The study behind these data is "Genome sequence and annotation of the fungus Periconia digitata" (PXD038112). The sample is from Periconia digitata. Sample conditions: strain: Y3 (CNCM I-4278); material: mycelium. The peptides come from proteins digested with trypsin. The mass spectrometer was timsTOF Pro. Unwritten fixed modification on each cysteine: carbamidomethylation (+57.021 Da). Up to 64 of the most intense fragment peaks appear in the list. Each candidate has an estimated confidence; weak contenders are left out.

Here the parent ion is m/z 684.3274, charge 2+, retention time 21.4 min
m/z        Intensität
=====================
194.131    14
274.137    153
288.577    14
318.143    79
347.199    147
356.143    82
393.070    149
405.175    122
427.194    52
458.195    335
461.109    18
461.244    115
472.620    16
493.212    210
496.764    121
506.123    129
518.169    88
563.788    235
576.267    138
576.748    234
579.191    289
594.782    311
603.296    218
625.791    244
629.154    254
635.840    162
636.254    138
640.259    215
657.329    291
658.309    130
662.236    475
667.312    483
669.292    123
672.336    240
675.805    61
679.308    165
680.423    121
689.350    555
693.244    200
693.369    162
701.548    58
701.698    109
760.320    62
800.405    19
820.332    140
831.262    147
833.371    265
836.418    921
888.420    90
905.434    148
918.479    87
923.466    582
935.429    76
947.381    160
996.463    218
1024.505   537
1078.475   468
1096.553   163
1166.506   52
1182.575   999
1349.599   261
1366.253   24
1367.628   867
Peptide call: GQSATSFIDNATR
Assignment confidence: 99%
Modified residues: none | Precursor error: -5.5 ppm | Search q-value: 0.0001 | From protein: Uncharacterized protein (PDIGIT_LOCUS5472, A0A9W4UCY3) | Observed mass: 1366.640 Da | Stretches of unproven order: G1-Q2, S3-A4, A11-R13
Labelled peaks: y3 (347.199) | y4 (461.244) | y5 (576.267) | y6 (689.350) | y7 (836.418) | y8 (923.466) | y9 (1024.505) | y11 (1182.575) | b7 (679.308) | y6-NH3 (672.336) | y8-H2O (905.434) | b5-H2O (427.194) | precursor-NH3 2+ (675.805)